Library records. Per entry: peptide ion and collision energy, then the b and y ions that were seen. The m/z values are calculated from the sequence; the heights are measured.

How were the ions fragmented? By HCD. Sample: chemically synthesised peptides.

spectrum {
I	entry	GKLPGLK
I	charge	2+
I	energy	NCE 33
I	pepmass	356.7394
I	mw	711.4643
M/Z & rel. int. (%) & label \\
566.366 & 1 & b6+ \\
527.355 & 39 & y5+ \\
453.282 & 3 & b5+ \\
414.271 & 100 & y4+ \\
396.261 & 8 & b4+ \\
328.229 & 2 & y6++ \\
317.218 & 23 & y3+ \\
299.208 & 20 & b3+ \\
260.197 & 17 & y2+ \\
207.639 & 2 & y4++ \\
186.124 & 43 & b2+ \\
147.113 & 26 & y1+ \\
}

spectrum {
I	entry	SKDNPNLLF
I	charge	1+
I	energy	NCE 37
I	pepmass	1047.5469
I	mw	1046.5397
M/Z & rel. int. (%) & label \\
882.468 & 19 & b8+ \\
769.384 & 45 & b7+ \\
656.300 & 21 & b6+ \\
603.350 & 25 & y5+ \\
542.257 & 33 & b5+ \\
445.204 & 96 & b4+ \\
331.161 & 100 & b3+ \\
279.170 & 26 & y2+ \\
216.134 & 71 & b2+ \\
166.086 & 21 & y1+ \\
}

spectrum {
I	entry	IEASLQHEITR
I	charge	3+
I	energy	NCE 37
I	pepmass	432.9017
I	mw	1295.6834
M/Z & rel. int. (%) & label \\
1054.564 & 1 & y9+ \\
983.527 & 12 & y8+ \\
896.495 & 12 & y7+ \\
783.411 & 43 & y6+ \\
655.352 & 100 & y5+ \\
527.786 & 7 & y9++ \\
518.293 & 65 & y4+ \\
492.267 & 12 & y8++ \\
448.751 & 6 & y7++ \\
401.203 & 2 & b4+ \\
392.209 & 3 & y6++ \\
389.251 & 42 & y3+ \\
328.180 & 37 & y5++ \\
276.167 & 21 & y2+ \\
243.134 & 22 & b2+ \\
175.119 & 34 & y1+ \\
}

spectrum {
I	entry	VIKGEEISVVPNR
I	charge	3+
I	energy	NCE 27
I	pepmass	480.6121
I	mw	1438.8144
M/Z & rel. int. (%) & label \\
955.546 & 9 & b9+ \\
856.477 & 9 & b8+ \\
769.445 & 7 & b7+ \\
671.383 & 31 & y6+ \\
670.880 & 1 & y12++ \\
656.361 & 21 & b6+ \\
614.338 & 6 & y11++ \\
584.352 & 22 & y5+ \\
527.319 & 2 & b5+ \\
485.283 & 44 & y4+ \\
428.742 & 5 & b8++ \\
386.215 & 100 & y3+ \\
385.226 & 2 & b7++ \\
336.195 & 1 & y6++ \\
328.684 & 2 & b6++ \\
289.162 & 2 & y2+ \\
243.145 & 7 & y4++ \\
213.160 & 3 & b2+ \\
193.611 & 9 & y3++ \\
175.119 & 4 & y1+ \\
}

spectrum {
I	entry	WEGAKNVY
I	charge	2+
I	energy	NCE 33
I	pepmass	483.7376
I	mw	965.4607
M/Z & rel. int. (%) & label \\
785.394 & 11 & b7+ \\
780.389 & 29 & y7+ \\
686.326 & 17 & b6+ \\
651.346 & 52 & y6+ \\
594.325 & 8 & y5+ \\
523.287 & 20 & y4+ \\
444.188 & 10 & b4+ \\
395.193 & 5 & y3+ \\
373.151 & 7 & b3+ \\
316.129 & 27 & b2+ \\
281.150 & 10 & y2+ \\
182.081 & 100 & y1+ \\
}

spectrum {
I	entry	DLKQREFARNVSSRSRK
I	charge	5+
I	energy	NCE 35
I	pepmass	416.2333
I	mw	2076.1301
M/Z & rel. int. (%) & label \\
574.315 & 55 & y14+++ \\
572.815 & 9 & b9++ \\
563.304 & 45 & b14+++ \\
531.629 & 18 & y13+++ \\
485.272 & 9 & b4+ \\
479.595 & 45 & y12+++ \\
467.265 & 55 & y8++ \\
453.249 & 9 & b11+++ \\
436.581 & 100 & y11+++ \\
410.243 & 36 & y7++ \\
387.558 & 18 & y10+++ \\
382.212 & 18 & b9+++ \\
360.709 & 36 & y6++ \\
317.193 & 9 & y5++ \\
229.118 & 18 & b2+ \\
147.113 & 18 & y1+ \\
}

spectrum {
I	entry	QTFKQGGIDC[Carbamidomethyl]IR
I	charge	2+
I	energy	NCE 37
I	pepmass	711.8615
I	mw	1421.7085
M/Z & rel. int. (%) & label \\
1193.609 & 20 & y10+ \\
1046.541 & 29 & y9+ \\
918.446 & 68 & y8+ \\
790.388 & 100 & y7+ \\
733.366 & 17 & y6+ \\
676.345 & 5 & y5+ \\
597.308 & 7 & y10++ \\
563.261 & 11 & y4+ \\
523.774 & 10 & y9++ \\
505.277 & 6 & b4+ \\
488.248 & 3 & b9++ \\
448.234 & 42 & y3+ \\
377.182 & 4 & b3+ \\
288.203 & 5 & y2+ \\
230.114 & 13 & b2+ \\
175.119 & 20 & y1+ \\
}